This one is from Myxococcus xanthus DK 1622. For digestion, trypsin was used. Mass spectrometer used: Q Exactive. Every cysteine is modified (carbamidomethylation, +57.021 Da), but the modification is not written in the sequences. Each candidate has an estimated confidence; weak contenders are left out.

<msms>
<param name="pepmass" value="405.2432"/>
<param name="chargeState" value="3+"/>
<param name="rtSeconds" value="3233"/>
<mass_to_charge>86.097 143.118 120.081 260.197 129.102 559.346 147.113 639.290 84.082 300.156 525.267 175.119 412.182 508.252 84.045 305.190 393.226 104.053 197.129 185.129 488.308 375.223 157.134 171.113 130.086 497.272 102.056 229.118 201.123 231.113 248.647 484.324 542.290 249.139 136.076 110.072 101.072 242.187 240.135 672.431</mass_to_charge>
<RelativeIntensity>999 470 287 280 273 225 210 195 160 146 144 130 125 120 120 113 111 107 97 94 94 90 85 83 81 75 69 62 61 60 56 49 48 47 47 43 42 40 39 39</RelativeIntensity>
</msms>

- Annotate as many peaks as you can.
  84.045: Q-NH3 immonium, 84.082: K-NH3 immonium, 86.097: L/I immonium, 101.072: a_1+, 129.102: y_1-H2O+, 130.086: y_1-NH3+, 147.113: y_1+, 157.134: int. LA-CO, 185.129: int. LA, 201.123: int. DI-CO, 229.118: int. DI, 242.187: y_2-H2O+, 260.197: y_2+, 300.156: int. ALD, 375.223: y_3+, 412.182: b_4-NH3+, 488.308: y_4+, 525.267: b_5-NH3+, 542.290: b_5+, 559.346: y_5+, 672.431: y_6+

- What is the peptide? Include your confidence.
  QGKDILALDLK
Conf.: 99%

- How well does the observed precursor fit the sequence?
  By calculation the m/z is 405.2432, which means an error of 0.0 ppm.

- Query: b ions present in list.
  b5.